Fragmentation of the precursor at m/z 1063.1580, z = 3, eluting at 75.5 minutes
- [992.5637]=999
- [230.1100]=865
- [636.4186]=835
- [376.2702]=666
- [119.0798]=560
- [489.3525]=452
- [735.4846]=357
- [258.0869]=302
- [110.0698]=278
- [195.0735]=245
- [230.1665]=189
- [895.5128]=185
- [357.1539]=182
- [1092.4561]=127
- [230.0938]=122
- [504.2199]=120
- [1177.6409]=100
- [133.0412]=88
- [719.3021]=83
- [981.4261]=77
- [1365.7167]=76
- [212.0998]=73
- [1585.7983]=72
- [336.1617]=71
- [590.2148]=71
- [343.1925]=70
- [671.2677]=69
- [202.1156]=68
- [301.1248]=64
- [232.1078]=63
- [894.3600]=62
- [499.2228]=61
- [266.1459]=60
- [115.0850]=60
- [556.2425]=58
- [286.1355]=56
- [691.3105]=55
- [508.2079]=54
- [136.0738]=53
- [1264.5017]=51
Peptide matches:
1) TQLGDC(cam)SGIGDPTHYGYSTGQPC(cam)VFIK(tmt) - 90%
PTMs: carbamidomethylation on C6, carbamidomethylation on C23 and a TMT 6/10/11-plex tag on K27 | Elemental formula: C136[13C]4H212N35[15N]O45S2 | Calculated mass: 3186.4953 Da | Error: -13.5 ppm | Share of listed intensity explained: 81% | Bonds covered: 11 of 26 | Protein's organism: Mus musculus | Observed mass: 3186.452 Da | Residues the ladder does not order: T1-Q2, G4-Y15, G16-Y17, S18-T19, G20-Q21
Fragment assignments: y1+ at 376.2702; y2+ at 489.3525; y3+ at 636.4186; y4+ at 735.4846; y5+ at 895.5128; y6+ at 992.5637; y8+ at 1177.6409; y10+ at 1365.7167; y12+ at 1585.7983; b2+ at 230.1100; b3+ at 343.1925; b2-H2O+ at 212.0998; a2+ at 202.1156; int. PC(cam)-CO at 230.0938; int. PC(cam) at 258.0869; int. LGD at 286.1355; int. HY at 301.1248; int. PTH at 336.1617; int. PC(cam)V at 357.1539; int. PTHY at 499.2228; int. PC(cam)VF at 504.2199; int. PTHYG at 556.2425; int. PTHYGY at 719.3021; imm. H at 110.0698; imm. C(cam) at 133.0412; imm. Y at 136.0738; intact tag at 230.1665

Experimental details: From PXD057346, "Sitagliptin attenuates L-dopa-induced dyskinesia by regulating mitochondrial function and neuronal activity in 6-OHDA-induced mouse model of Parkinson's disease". The sample was obtained from Mus musculus. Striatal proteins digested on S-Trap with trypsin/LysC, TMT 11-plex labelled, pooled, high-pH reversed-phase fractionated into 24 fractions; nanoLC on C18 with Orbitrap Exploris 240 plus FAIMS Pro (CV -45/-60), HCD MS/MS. Sample details: run type: fraction series; material: striatum; mixed conditions: vehicle + L-dopa and sitagliptin + L-dopa; fraction: fraction 07. Digestion: trypsin. Instrument: Orbitrap Exploris 240, HCD.